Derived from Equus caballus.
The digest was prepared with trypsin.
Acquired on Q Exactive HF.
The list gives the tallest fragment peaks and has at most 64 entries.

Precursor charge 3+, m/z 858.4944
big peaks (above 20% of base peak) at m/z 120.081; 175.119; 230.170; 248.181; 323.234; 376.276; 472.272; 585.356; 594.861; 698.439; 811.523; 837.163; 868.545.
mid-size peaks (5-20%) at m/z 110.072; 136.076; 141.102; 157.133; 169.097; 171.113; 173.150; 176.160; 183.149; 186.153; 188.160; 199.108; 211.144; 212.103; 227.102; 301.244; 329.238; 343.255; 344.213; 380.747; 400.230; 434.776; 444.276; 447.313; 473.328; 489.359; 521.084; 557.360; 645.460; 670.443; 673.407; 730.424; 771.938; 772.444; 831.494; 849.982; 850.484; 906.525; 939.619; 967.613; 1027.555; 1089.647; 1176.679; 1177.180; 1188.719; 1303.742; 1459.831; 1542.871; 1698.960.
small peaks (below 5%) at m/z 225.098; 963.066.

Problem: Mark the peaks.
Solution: {"175.119": "y1", "645.460": "y3", "323.234": "y3^2", "380.747": "y4^2", "1089.647": "y7", "1188.719": "y8", "594.861": "y8^2", "1303.742": "y9", "1459.831": "y11", "730.424": "y11^2", "344.213": "b1", "472.272": "b2", "585.356": "b3", "698.439": "b4", "811.523": "b5", "868.545": "b6", "967.613": "b7", "1542.871": "y12-CH4SO", "1698.960": "y14-CH4SO", "444.276": "a2", "557.360": "a3", "670.443": "a4", "939.619": "a7", "837.163": "parent-CH4SO^3", "230.170": "cleaved tag"}

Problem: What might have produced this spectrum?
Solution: [TMT6plex]-NQLILGVM[Oxidation]GVDVSLEDIK[TMT6plex]R
P(correct): 99%
Other possibilities: n/a

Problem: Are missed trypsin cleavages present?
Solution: 1, located after K18.

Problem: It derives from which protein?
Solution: Calcium voltage-gated channel auxiliary subunit alpha2delta 1 (CACNA2D1, A0A3Q2H0H3), residues 481 to 499.

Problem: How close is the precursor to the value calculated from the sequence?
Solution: Calculated m/z 858.4961 implies an error of -2.0 ppm.